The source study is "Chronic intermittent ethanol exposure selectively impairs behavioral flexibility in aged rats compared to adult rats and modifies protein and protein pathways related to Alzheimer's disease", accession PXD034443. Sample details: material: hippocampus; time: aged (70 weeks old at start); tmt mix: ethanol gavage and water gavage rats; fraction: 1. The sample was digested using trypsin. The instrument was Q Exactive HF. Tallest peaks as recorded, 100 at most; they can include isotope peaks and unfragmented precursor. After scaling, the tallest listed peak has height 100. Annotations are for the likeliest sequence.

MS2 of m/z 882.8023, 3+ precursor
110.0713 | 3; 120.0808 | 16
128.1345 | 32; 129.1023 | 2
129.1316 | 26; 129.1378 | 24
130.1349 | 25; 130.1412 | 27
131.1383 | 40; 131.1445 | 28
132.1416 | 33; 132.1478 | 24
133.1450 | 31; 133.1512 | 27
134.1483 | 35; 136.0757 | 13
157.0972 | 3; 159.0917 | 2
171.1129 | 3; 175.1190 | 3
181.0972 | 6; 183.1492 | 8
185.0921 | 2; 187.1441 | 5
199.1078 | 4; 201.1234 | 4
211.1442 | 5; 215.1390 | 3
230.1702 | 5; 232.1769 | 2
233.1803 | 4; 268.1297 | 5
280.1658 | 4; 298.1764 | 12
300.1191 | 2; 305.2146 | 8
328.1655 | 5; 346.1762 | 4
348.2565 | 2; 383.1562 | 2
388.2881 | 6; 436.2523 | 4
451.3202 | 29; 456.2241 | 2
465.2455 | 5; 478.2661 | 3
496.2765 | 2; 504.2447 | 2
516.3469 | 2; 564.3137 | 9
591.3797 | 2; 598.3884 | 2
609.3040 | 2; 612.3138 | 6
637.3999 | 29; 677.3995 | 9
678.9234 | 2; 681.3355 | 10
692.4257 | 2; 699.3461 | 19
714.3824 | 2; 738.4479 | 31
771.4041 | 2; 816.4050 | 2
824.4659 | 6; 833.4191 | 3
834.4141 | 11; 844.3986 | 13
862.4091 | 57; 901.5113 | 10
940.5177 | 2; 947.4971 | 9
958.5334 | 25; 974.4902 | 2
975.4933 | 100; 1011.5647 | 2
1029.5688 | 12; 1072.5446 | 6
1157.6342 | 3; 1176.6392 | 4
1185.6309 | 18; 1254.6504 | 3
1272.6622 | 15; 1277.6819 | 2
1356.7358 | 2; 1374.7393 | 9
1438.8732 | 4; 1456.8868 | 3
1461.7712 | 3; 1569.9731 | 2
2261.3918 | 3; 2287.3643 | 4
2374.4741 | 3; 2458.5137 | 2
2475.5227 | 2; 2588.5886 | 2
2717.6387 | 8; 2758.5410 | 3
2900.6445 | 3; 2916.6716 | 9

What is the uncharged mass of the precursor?
The value is 2645.385 Da, the product of (m/z − 1.00728) and 3.

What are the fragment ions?
451.3202	y_1
637.3999	y_2
738.4479	y_3
901.5113	y_4
958.5334	y_5
1029.5688	y_6
1176.6392	y_7
1277.6819	y_8
1374.7393	y_9
1461.7712	y_10
465.2455	b_1
612.3138	b_2
699.3461	b_3
862.4091	b_4
975.4933	b_5
1072.5446	b_6
1185.6309	b_7
1272.6622	b_8
940.5177	y_5-H2O
1011.5647	y_6-H2O
1356.7358	y_9-H2O
681.3355	b_3-H2O
844.3986	b_4-H2O
1254.6504	b_8-H2O
834.4141	a_4
947.4971	a_5
1157.6342	a_7
157.0972	SP-CO internal
171.1129	PT-CO internal
181.0972	PT-H2O internal
183.1492	LP-CO internal
185.0921	SP internal
199.1078	PT internal
201.1234	IS internal
211.1442	LP internal
280.1658	PIS-H2O internal
298.1764	PIS internal
328.1655	PTF-H2O internal
346.1762	PTF internal
496.2765	PISPT internal
120.0808	imm F
136.0757	imm Y
159.0917	imm W
305.2146	intact tag
128.1345	tag reporter
129.1316	tag reporter
129.1378	tag reporter
130.1349	tag reporter
130.1412	tag reporter
131.1383	tag reporter
131.1445	tag reporter
132.1416	tag reporter
132.1478	tag reporter
133.1450	tag reporter
133.1512	tag reporter
134.1483	tag reporter

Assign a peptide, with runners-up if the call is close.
{"(+304.21)-C(+57.02)FSYLPISPTFAGYTWK(+304.21)": "near certain, 99%"}

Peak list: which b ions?
b1, b2, b3, b4, b5, b6, b7 and b8.